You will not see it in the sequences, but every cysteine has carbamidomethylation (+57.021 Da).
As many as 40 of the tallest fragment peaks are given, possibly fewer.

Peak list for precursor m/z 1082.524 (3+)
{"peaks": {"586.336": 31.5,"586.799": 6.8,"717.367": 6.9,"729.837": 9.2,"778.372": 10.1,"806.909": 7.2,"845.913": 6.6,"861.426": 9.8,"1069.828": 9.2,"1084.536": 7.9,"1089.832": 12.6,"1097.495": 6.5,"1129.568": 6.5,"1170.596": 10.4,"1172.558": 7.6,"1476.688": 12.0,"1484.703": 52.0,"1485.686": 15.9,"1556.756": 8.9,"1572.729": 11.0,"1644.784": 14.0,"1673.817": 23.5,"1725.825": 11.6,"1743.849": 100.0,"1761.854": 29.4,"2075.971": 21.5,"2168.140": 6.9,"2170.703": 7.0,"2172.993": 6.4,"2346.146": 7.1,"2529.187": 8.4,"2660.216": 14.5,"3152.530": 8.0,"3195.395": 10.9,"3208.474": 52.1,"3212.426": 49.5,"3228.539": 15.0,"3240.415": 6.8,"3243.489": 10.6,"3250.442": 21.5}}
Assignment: VDVSDSKDVAIDMTLTAPGCPVAGEMPGWVK
Confidence: 90%
PTMs: only the fixed ones
Molecular formula: C140H225N35O47S3
Monoisotopic mass: 3244.5454 Da
Bonds covered: 8 of 30
Protein: FeS assembly SUF system protein (CCNA_01935, A0A0H3C9H0)
Position in protein: 50-80
Order taken from the database: V1-I11, D12-T14, L15-T16, P18-C20, V22-E25, P27-K31
Ion assignments: 586.34 = y5+, 717.37 = y6+, 1170.60 = y11+, 1484.70 = y14+, 778.37 = y15++, 1129.57 = b11+, 1476.69 = b14+, 845.91 = b16++, 1761.85 = b17+, 2075.97 = b20+, 2172.99 = b21+, 2529.19 = b25+, 2660.22 = b26+, 729.84 = b14-H2O++, 1572.73 = b15-NH3+, 1743.85 = b17-H2O+

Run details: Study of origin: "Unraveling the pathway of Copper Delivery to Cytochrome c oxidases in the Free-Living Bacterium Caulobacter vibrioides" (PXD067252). The sample was obtained from Caulobacter vibrioides NA1000. The sample: strain: NA1000; material: whole cells. Cleavage enzyme: trypsin. Instrument = timsTOF Pro.